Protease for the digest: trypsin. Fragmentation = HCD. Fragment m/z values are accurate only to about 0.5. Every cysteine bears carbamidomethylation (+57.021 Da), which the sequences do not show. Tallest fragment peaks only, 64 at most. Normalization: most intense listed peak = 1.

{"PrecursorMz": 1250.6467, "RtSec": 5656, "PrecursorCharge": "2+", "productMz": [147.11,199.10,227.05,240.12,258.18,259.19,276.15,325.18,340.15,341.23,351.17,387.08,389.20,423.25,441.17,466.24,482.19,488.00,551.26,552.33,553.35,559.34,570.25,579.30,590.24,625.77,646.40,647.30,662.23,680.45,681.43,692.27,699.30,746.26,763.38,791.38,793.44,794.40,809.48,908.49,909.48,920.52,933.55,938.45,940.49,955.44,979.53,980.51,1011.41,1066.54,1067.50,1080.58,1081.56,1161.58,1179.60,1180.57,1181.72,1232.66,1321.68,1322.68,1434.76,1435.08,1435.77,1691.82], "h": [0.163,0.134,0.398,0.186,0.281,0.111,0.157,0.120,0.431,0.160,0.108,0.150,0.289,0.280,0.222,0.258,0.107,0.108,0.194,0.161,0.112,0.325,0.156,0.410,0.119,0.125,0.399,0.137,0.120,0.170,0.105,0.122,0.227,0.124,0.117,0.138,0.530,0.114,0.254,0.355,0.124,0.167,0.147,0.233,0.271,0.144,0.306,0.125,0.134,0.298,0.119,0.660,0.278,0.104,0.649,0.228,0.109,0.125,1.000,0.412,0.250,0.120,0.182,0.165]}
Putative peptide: (pyro)-QKPELTEEQLAAVTADFSGLLEK (secure)
Explained intensity: 66%
Bond coverage: 18 of 22
Precursor neutral mass: 2499.279 Da
Order taken from the database: Q1-K2, P3-E4, G19-L20
Ions assigned: y1+ 147.11; b2+ 240.12; y2-H2O+ 258.18; y2+ 276.15; y3+ 389.20; b4+ 466.24; a5+ 551.26; y5+ 559.34; b5+ 579.30; y11++ 590.24; y12++ or b11++ 625.77; y6+ 646.40; y6+ isotope 647.30; b6+ 680.45; b7-H2O+ 791.38; y7+ 793.44; y7+ isotope 794.40; b7+ 809.48; y8+ 908.49; y8+ isotope 909.48; b8-H2O+ 920.52; b8+ 938.45; y9+ 979.53; y9+ isotope 980.51; b9+ 1066.54; b9+ isotope 1067.50; y10+ 1080.58; y10+ isotope 1081.56; b10-H2O+ or y11-H2O+ 1161.58; y11+ or b10+ 1179.60; b11-H2O+ or y12-H2O+ 1232.66; y13+ 1321.68; y13+ isotope 1322.68; y14+ 1434.76; y16+ 1691.82